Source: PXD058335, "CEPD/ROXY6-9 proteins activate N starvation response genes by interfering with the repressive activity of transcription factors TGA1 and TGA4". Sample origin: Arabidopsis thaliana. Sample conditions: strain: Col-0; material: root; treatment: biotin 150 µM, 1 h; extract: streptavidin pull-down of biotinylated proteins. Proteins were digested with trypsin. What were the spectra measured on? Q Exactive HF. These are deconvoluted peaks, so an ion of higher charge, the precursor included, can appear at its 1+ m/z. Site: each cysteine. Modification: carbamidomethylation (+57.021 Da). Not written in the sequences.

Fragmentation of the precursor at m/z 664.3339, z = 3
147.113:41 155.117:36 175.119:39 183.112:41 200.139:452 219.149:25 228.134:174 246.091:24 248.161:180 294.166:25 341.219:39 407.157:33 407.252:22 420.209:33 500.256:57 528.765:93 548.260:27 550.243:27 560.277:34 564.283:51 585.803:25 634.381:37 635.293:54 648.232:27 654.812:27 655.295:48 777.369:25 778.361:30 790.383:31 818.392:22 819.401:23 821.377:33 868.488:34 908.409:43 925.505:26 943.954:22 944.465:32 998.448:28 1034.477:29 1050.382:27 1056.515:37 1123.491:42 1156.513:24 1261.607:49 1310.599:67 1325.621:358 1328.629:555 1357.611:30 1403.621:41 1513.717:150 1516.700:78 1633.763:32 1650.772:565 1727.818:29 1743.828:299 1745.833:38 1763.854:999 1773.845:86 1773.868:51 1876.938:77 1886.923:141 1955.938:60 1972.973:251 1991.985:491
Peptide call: NILHRPHGSASWSQGDTK
Match confidence: confident, 99%
Monoisotopic mass: 1989.9769 Da
Precursor mass error: +1.5 ppm
Matched intensity: 52%
Bond coverage: 14 of 17
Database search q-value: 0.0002
Measured neutral mass: 1989.980 Da
Residues whose order the peaks leave open: P6-H7, S9-A10, G15-D16
Fragment assignments: y16 at 1763.85, y15 at 1650.77, a2 at 200.14, b16 at 1743.83, y2 at 248.16, b2 at 228.13, y14 at 1513.72, y17 at 1876.94, y6 at 635.29, y8 at 908.41, y11 at 1123.49, y1 at 147.11, b3 at 341.22, y16-H2O at 1745.83, b5 at 634.38, b7 at 868.49, y4 at 420.21, y7 at 821.38, y13 at 1357.61, y5 at 548.26, b8 at 925.51, b11^2 at 585.80, int HR at 294.17, int LHR at 407.25